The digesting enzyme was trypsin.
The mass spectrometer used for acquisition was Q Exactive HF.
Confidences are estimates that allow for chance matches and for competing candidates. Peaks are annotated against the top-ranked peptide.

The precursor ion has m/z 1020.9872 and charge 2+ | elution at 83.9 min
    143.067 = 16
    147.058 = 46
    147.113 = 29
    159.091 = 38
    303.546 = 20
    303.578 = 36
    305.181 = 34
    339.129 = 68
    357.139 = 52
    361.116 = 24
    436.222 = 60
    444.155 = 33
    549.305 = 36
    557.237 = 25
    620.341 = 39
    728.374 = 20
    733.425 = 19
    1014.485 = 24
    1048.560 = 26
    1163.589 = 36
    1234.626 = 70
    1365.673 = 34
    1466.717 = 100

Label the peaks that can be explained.
147.11,y1 +K
305.18,y3 +TG
436.22,y4 +M
549.31,y5 +L
620.34,y6 +A
733.43,y7 +L
1048.56,y10 +SDL
1163.59,y11 +D
1234.63,y12 +A
1365.67,y13 +M
1466.72,y14 +T
361.12,b3 +ADC(+71.04)
444.16,b4-H2O
557.24,b5-H2O

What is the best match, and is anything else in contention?
ADC(+71.04)TITMADSDLLALMTGK
Confidence: 0.99

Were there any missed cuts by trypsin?
No missed cleavages.